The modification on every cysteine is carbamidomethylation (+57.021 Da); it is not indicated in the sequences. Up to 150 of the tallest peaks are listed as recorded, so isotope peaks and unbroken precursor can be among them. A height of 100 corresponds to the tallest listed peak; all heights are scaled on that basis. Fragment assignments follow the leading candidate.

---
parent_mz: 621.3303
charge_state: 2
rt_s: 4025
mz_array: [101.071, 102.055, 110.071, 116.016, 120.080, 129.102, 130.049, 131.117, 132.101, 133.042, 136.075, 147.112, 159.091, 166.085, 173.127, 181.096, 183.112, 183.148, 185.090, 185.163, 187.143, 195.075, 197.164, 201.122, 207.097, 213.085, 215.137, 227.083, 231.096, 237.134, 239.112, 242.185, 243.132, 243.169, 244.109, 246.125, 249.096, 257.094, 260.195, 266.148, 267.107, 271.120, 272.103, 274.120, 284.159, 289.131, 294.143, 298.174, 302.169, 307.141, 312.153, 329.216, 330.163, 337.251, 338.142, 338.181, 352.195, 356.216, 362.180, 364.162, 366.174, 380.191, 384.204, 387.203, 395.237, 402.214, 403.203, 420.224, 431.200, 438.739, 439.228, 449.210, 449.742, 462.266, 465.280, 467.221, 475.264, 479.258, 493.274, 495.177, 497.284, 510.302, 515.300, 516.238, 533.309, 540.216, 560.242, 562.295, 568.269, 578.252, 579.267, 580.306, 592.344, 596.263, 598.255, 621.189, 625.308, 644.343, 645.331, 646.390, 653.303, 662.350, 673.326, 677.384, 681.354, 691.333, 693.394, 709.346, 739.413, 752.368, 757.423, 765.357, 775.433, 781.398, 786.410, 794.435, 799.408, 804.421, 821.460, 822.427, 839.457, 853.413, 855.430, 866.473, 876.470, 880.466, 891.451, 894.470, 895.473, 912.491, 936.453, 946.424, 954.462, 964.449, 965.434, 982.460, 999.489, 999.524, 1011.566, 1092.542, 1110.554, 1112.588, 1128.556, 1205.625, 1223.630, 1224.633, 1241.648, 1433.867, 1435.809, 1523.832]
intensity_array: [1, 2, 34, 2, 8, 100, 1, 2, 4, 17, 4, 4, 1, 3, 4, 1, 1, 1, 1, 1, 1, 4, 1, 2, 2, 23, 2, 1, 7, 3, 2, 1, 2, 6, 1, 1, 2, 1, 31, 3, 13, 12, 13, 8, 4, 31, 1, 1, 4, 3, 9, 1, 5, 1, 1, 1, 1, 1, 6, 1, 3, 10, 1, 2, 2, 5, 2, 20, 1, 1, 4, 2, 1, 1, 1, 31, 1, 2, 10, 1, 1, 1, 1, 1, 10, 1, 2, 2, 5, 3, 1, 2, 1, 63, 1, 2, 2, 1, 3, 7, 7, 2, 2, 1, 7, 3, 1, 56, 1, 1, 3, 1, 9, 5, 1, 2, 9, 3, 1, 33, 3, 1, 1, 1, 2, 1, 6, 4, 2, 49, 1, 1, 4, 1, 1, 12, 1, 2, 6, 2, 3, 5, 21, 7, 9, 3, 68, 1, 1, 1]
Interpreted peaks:
132.10: y1
260.20: y2
420.22: y3
533.31: y4
646.39: y5
775.43: y6
912.49: y7
1011.57: y8
130.05: b1
231.10: b2
330.16: b3
467.22: b4
596.26: b5
709.35: b6
822.43: b7
982.46: b8
1110.55: b9
242.19: y2-H2O
243.17: y2-NH3
402.21: y3-H2O
515.30: y4-H2O
757.42: y6-H2O
213.09: b2-H2O
312.15: b3-H2O
449.21: b4-H2O
578.25: b5-H2O
691.33: b6-H2O
804.42: b7-H2O
964.45: b8-H2O
1092.54: b9-H2O
102.06: a1
302.17: a3
439.23: a4
568.27: a5
681.35: a6
794.44: a7
954.46: a8
1241.65: precursor
173.13: internal-TV-CO
183.11: internal-TV-H2O
201.12: internal-TV
215.14: internal-EI-CO
237.13: internal-VH
239.11: internal-HE-CO
243.13: internal-EI
246.13: internal-LC-CO
249.10: internal-HE-H2O
267.11: internal-HE
274.12: internal-LC
289.13: internal-CK
338.18: internal-TVH
356.22: internal-EIL
362.18: internal-HEI-H2O
366.17: internal-VHE
380.19: internal-HEI
387.20: internal-ILC
479.26: internal-VHEI
493.27: internal-HEIL
110.07: immonium H
133.04: immonium C(cam)
Matches:
- (+42.01)-STVHEILCKL: 99%
Mods: acetylation on the N-terminus; Elemental formula: C54H92N14O17S; Monoisotopic mass: 1240.6486 Da; Mass error: -2.0 ppm; Matched intensity: 68%; Backbone bonds with an ion: 9 of 9; Protein: Annexin A2 (Anxa2, P07356); Protein positions: 2-11; Taxon: Mus musculus; Order not fixed by the main ion series: none

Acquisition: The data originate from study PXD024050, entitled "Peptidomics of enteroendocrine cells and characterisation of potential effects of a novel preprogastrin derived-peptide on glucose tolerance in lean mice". The sample comes from Mus musculus. FACS-sorted cells or tissue homogenised in 6 M guanidine HCl, 80% acetonitrile precipitation, HLB µElution SPE, reduction and alkylation; nano-flow LC-MS/MS on Q Exactive Plus, data-dependent acquisition, PEAKS identification. Enzyme field: none; sample not digested.